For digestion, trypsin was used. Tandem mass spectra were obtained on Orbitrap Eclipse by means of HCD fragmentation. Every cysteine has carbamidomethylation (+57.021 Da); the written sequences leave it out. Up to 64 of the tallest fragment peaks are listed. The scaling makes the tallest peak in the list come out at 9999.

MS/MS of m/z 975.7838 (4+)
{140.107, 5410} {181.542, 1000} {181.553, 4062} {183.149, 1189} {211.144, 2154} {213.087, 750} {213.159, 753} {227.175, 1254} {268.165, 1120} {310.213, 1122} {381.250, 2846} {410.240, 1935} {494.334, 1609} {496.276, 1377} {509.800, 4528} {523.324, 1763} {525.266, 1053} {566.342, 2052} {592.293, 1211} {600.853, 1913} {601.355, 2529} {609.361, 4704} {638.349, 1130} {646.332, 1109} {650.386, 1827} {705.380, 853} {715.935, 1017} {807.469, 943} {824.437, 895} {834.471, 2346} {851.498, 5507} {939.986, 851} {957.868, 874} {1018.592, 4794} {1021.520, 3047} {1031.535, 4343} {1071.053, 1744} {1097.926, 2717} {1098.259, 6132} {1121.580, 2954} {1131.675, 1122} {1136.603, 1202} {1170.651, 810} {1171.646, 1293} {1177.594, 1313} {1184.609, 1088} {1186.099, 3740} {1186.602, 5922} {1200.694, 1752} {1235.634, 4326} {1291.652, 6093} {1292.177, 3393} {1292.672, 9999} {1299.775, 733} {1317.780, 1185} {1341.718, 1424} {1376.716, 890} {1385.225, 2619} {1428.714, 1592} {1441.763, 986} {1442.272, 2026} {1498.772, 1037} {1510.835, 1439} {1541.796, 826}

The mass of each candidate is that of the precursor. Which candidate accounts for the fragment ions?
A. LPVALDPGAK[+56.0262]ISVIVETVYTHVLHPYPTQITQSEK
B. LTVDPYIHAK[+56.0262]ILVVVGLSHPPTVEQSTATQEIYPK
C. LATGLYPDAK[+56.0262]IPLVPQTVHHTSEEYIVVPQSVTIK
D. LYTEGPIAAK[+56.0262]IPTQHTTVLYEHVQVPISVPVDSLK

Pick A, LPVALDPGAK[+56.0262]ISVIVETVYTHVLHPYPTQITQSEK. Matches (b and y ions) = 30 for A, 0 for B, 0 for C and 1 for D.

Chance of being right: 90%
Interpreted peaks: a2 183.149 | b2 211.144 | internal-DP 213.087 | internal-VI 213.159 | internal-PVA 268.165 | b3 310.213 | b4 381.250 | internal-PGAK[+56.0262] 410.240 | b5 494.334 | internal-PVALD 496.276 | b10^2 509.800 | internal-PGAK[+56.0262]I 523.324 | b11^2 566.342 | y5 592.293 | b12-H2O^2 600.853 | b12-H2O^2 13C 601.355 | b6 609.361 | y11^2 646.332 | b13-H2O^2 650.386 | y6 705.380 | b14^2 715.935 | b9 834.471 | y16^2 939.986 | b10 1018.592 | y17^2 1021.520 | y9 1031.535 | y18^2 1071.053 | y29^3 1097.926 | y29^3 13C 1098.259 | y19^2 1121.580 | b11 1131.675 | b22-NH3^2 1171.646 | y20^2 1186.099 | y20^2 13C 1186.602 | b12-H2O 1200.694 | y21^2 1235.634 | y11 1291.652 | y22^2 1292.177 | y22^2 13C 1292.672 | b13-H2O 1299.775 | b13 1317.780 | y23^2 1341.718 | y24-NH3^2 1376.716 | y24^2 1385.225 | y12 1428.714 | y25^2 1441.763 | y25^2 13C 1442.272 | y13 1541.796